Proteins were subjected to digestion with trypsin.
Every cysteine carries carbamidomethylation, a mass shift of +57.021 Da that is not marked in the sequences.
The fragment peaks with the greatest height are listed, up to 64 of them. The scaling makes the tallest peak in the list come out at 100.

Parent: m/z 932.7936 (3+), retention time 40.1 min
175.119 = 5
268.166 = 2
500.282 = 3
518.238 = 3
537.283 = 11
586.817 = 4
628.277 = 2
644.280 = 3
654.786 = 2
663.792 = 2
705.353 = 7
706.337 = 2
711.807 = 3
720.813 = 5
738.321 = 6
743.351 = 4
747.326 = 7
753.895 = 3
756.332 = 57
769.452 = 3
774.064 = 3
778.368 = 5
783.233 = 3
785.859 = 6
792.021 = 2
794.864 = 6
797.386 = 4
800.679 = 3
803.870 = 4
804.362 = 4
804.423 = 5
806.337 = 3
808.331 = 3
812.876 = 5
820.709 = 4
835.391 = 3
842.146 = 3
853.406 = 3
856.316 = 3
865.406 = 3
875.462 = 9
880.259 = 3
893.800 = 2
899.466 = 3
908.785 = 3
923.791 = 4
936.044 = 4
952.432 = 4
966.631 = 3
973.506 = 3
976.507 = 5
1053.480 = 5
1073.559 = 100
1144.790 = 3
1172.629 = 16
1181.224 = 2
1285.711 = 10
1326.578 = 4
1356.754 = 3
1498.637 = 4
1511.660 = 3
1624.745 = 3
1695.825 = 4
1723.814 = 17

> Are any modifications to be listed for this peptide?
No modifications to list.

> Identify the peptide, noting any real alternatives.
RTSSSTSASSTSDANALVPTAVGSEAVSR
Certainty: very high, 99%

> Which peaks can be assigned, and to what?
y1 175.119
y7 705.353
y8 804.423
y9 875.462
y10 976.507
y11 1073.559
y11 2+ 537.283
y12 1172.629
y12 2+ 586.817
y13 1285.711
y14 1356.754
b8 778.368
b9 865.406
b10 952.432
b11 1053.480
b13 2+ 628.277
b14 1326.578
b14 2+ 663.792
b15 2+ 720.813
b16 1511.660
b16 2+ 756.332
b17 1624.745
b17 2+ 812.876
b18 1723.814
b11-H2O 2+ 518.238
b14-H2O 2+ 654.786
b15-H2O 2+ 711.807
b16-H2O 2+ 747.326
b17-H2O 2+ 803.870
b17-NH3 2+ 804.362
b18-H2O 2+ 853.406
a18 1695.825

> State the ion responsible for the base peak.
The ion at m/z 1073.559 is y11, corresponding to the last 11 residues (PTAVGSEAVSR), charge 1+.

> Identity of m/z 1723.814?
Ion b18 is the peak at m/z 1723.814: the first 18 residues (RTSSSTSASSTSDANALV), charge 1+.

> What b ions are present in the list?
b8, b9, b10, b11, b13, b14, b15, b16, b17 and b18.